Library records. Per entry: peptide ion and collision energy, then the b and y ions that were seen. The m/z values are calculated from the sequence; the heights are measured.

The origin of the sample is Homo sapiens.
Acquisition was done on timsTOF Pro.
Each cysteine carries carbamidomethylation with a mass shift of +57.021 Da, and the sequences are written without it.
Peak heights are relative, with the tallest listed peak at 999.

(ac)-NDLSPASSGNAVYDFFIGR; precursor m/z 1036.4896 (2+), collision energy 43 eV
232.140 310 y2
272.088 705 b2
345.224 77 y3
385.172 999 b3
472.204 643 b4
492.293 256 y4
569.257 232 b5
639.361 387 y5
640.294 256 b6
727.326 77 b7
754.388 488 y6
814.358 194 b8
871.379 178 b9
917.452 209 y7
985.422 186 b10
1016.520 403 y8
1056.459 387 b11
1087.557 325 y9
1155.528 581 b12
1201.600 163 y10
1580.686 132 b15
1600.775 163 y15
1687.807 209 y16

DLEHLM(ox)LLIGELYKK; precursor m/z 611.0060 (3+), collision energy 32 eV
229.118 289 b2
275.208 314 y2
369.213 383 y6^2
378.173 353 b6^2
425.755 469 y7^2
434.715 202 b7^2
438.271 207 y3
482.297 220 y8^2
495.220 508 b4
551.355 362 y4
576.310 400 b10^2
608.304 624 b5
612.357 194 y10^2
680.398 241 y5
737.419 999 y6
737.429 254 y12^2
755.339 599 b6
801.950 43 y13^2
850.503 396 y7
858.492 155 y14^2
868.423 422 b7
963.587 254 y8
981.507 353 b8
1151.613 194 b10

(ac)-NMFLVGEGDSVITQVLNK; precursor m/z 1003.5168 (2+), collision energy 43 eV
261.156 306 y2
288.101 491 b2
374.240 66 y3
435.170 276 b3
473.308 226 y4
548.254 999 b4
601.367 178 y5
647.322 377 b5
702.414 191 y6
704.344 106 b6
815.499 135 y7
833.386 125 b7
890.408 151 b8
1001.599 98 y9
1005.435 56 b9
1092.467 29 b10
1116.626 202 y10
1173.647 189 y11
1191.535 61 b11
1302.690 35 y12
1304.619 173 b12
1359.711 82 y13
1458.780 141 y14
1571.864 157 y15
1632.794 29 b15

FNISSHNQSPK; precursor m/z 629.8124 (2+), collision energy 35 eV
244.166 359 y2
262.119 999 b2
331.198 347 y3
375.203 154 b3
459.256 324 y4
462.235 100 b4
573.299 451 y5
686.326 150 b6
710.358 420 y6
797.390 459 y7
800.369 96 b7
884.422 891 y8
928.427 123 b8
997.506 366 y9
1015.459 42 b9
1111.549 147 y10

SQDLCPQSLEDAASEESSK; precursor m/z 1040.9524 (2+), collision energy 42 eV
321.177 372 y3
331.125 462 b3
444.209 792 b4
450.219 717 y4
579.262 193 y5
604.240 999 b5
666.294 324 y6
737.331 792 y7
808.368 276 y8
829.351 475 b7
923.395 634 y9
1029.467 303 b9
1052.438 193 y10
1158.510 220 b10
1165.522 69 y11
1252.554 207 y12
1344.574 386 b12
1380.613 365 y13
1477.665 469 y14
1637.696 76 y15

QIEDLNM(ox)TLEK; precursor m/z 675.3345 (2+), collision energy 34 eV
389.239 793 y3
486.219 793 b4
490.287 999 y4
637.323 491 y5
751.365 539 y6
864.450 777 y7
979.477 634 y8
1108.519 428 y9

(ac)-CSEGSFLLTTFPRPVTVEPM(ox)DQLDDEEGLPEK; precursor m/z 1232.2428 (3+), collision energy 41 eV
373.208 910 y3
419.123 616 b3
476.145 437 b4
486.292 490 y4
563.177 580 b5
672.356 312 y6
710.245 696 b6
769.869 500 b13^2
801.399 223 y7
816.359 598 y14^2
818.395 473 b14^2
823.329 223 b7
867.930 464 b15^2
880.880 999 y15^2
936.413 384 b8
967.988 401 b17^2
980.938 518 y17^2
1031.453 205 y9
1032.509 490 b18^2
1037.461 294 b9
1138.509 321 b10
1144.537 89 y10
1157.049 526 y20^2
1205.576 518 y21^2
1212.067 196 b21^2
1276.096 348 b22^2
1279.110 740 y22^2
1285.577 232 b11
1329.634 107 y23^2
1380.158 446 y24^2
1382.630 232 b12
1436.700 669 y25^2
1538.731 348 b13
1566.776 384 y27^2
1631.710 196 y14
1661.760 419 b29^2

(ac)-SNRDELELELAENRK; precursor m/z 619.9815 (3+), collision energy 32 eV
258.114 152 b4^2
309.172 110 y5^2
365.714 34 y6^2
379.177 107 b6^2
417.257 128 y3
430.235 95 y7^2
443.699 125 b7^2
486.777 135 y8^2
500.241 131 b8^2
515.221 95 b4
546.299 256 y4
551.299 107 y9^2
564.762 57 b9^2
617.337 999 y5
621.304 92 b10^2
644.263 194 b5
672.362 71 y11^2
730.421 272 y6
757.348 130 b6
778.365 15 b13^2
856.416 118 b14^2
859.463 18 y7
886.390 296 b7
972.547 68 y8
999.474 30 b8
1101.590 16 y9
1128.517 30 b9

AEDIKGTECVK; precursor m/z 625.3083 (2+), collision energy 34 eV
201.087 87 b2
246.181 174 y2
316.114 912 b3
406.212 410 y3
429.198 360 b4
557.293 136 b5
636.302 99 y5
693.324 999 y6
715.362 81 b7
821.419 304 y7
844.405 248 b8
934.503 360 y8
1004.435 130 b9
1049.530 316 y9
1103.504 267 b10

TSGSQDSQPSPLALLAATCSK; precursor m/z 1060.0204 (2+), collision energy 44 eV
234.145 288 y2
246.108 56 b3
394.175 999 y3
461.199 277 b5
495.223 672 y4
566.260 316 y5
576.226 293 b6
637.297 711 y6
663.258 220 b7
750.381 226 y7
791.317 316 b8
863.466 277 y8
888.369 553 b9
934.503 73 y9
975.401 248 b10
1144.639 203 y11
1231.672 192 y12
1328.724 260 y13
1456.783 147 y14
1624.818 243 b17

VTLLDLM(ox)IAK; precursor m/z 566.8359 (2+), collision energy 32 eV
218.150 298 y2
331.234 266 y3
427.292 234 b4
478.269 428 y4
542.318 84 b5
591.353 260 y5
655.403 188 b6
706.380 422 y6
819.464 999 y7
932.549 344 y8
1033.596 311 y9

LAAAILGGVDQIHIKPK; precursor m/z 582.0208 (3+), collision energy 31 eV
244.166 478 y2
256.166 512 b3
327.203 517 b4
372.261 372 y3
440.287 415 b5
485.345 193 y4
489.790 338 y8^2
567.835 415 y10^2
596.346 517 y11^2
622.404 517 y5
652.888 999 y12^2
709.430 227 y13^2
735.488 376 y6
744.948 232 y14^2
780.467 569 y15^2
815.986 246 y16^2
863.546 217 y7
978.573 179 y8
1191.684 372 y11
1304.769 174 y12

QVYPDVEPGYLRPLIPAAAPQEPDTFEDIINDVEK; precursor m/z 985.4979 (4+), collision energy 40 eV
228.134 778 b2
391.198 288 b3
473.248 538 y8^2
490.251 528 y4
537.769 970 y9^2
604.294 749 y5
717.378 490 y6
719.341 288 y12^2
767.867 451 y13^2
830.462 653 y7
831.388 240 b7
832.388 307 y14^2
870.970 730 b15^2
944.944 826 y16^2
945.489 317 y8
955.015 528 b17^2
980.463 941 y17^2
1026.052 999 b19^2
1074.531 586 y9
1074.578 451 b20^2
1203.129 403 b22^2
1221.600 250 y10
1534.727 490 y13

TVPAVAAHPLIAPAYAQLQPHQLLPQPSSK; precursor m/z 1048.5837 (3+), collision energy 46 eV
234.145 155 y2
418.230 999 y4
468.282 478 b5
539.319 394 b6
567.817 711 y10^2
610.356 394 b7
616.343 436 y11^2
619.866 429 b13^2
643.341 387 y6
747.415 197 b8
756.425 267 y7
772.435 514 b16^2
836.462 591 y15^2
844.468 77 b9
869.509 415 y8
893.007 317 b18^2
997.568 162 y9
1005.562 141 b20^2
1037.558 514 y19^2
1094.100 380 y20^2
1141.673 352 b12
1150.642 359 y21^2
1199.168 324 y22^2
1231.679 77 y11
1251.205 478 b24^2
1338.735 359 y25^2
1363.761 260 b26^2
1472.822 605 y13
1472.826 387 b15